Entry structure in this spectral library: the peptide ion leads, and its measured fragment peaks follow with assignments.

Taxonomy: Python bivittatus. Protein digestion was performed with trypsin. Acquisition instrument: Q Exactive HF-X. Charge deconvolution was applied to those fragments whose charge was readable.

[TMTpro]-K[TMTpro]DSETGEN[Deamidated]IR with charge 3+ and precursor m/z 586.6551
110.0716 ... 4%
156.1131 ... 3%
158.0924 ... 3% y1-NH3+
175.1189 ... 17% y1+
230.1700 ... 6%
233.1802 ... 2%
271.1762 ... 4% y2-NH3+
288.2028 ... 100% y2+
305.2139 ... 2% cleaved tag
323.2248 ... 4%
403.2296 ... 2% y3+
451.3199 ... 3%
690.3409 ... 5% y6+
697.4233 ... 2%
852.5422 ... 8% b2+
906.4152 ... 13% y8+
1021.4414 ... 2% y9+
1068.6147 ... 4% b4+
1292.6030 ... 2%
1309.6168 ... 12%
1314.6323 ... 22%
1355.7274 ... 3% b7+
1419.6512 ... 2%
1430.6903 ... 4%
1435.6812 ... 4%
1437.6769 ... 11%
1441.7004 ... 3%
1443.6987 ... 7%
1445.7097 ... 4%
1447.7194 ... 9%
1449.7150 ... 4%
1452.7458 ... 2% b8-H2O+
1470.7540 ... 33% b8+
1528.7891 ... 2%
1583.8116 ... 6%
1596.8120 ... 29%
1601.8289 ... 51%
1626.8170 ... 2%
1630.8270 ... 2%
1757.9507 ... 32% precursor+
Confidence: 0.99